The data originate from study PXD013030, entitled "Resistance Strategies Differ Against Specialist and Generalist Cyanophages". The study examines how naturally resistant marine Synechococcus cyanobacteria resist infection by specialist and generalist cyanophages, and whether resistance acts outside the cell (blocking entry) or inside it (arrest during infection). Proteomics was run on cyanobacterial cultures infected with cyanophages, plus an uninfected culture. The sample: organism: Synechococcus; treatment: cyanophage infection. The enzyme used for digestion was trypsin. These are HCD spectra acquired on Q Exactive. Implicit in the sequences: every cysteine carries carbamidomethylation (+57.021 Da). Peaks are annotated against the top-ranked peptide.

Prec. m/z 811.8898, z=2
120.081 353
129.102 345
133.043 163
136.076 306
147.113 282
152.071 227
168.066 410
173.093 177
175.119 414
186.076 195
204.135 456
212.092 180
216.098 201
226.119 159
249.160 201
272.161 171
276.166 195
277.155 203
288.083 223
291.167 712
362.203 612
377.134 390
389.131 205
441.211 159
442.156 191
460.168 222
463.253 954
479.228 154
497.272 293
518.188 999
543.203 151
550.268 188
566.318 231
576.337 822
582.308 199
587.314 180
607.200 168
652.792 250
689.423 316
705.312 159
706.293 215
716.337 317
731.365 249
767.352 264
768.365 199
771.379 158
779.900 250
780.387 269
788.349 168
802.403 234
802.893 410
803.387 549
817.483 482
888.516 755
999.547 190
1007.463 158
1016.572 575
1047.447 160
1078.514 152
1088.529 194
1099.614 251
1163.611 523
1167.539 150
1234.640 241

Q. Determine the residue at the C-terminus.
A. Lysine, written K.

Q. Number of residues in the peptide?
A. The peptide is 16 residues long.

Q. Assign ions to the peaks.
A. {"y1": 147.11, "y2": 204.14, "y3": 291.17, "y4": 362.20, "y5": 463.25, "y6": 576.34, "y7": 689.42, "y8": 817.48, "y9": 888.52, "y10": 1016.57, "y11": 1163.61, "y11 2+": 582.31, "y12": 1234.64, "b3": 288.08, "b4": 389.13, "b5": 460.17, "b6": 607.20, "b10": 1047.45, "y1-H2O": 129.10, "y10-NH3": 999.55, "y11-CH4SO": 1099.61, "b5-H2O": 442.16, "b6-CH4SO": 543.20, "precursor-H2O 2+": 802.89, "int(TA)": 173.09, "int(ASG)": 216.10}

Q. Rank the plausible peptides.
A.
#1 GN[Deamidated]DTAM[Oxidation]QAQLLTASGK: 98%

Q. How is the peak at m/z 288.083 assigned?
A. The peak at m/z 288.083 is assigned to b3, which represents the first 3 residues (GND), charge 1+.

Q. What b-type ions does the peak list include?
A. b3, b4, b5, b6 and b10.

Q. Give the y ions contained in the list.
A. y1, y2, y3, y4, y5, y6, y7, y8, y9, y10, y11 and y12.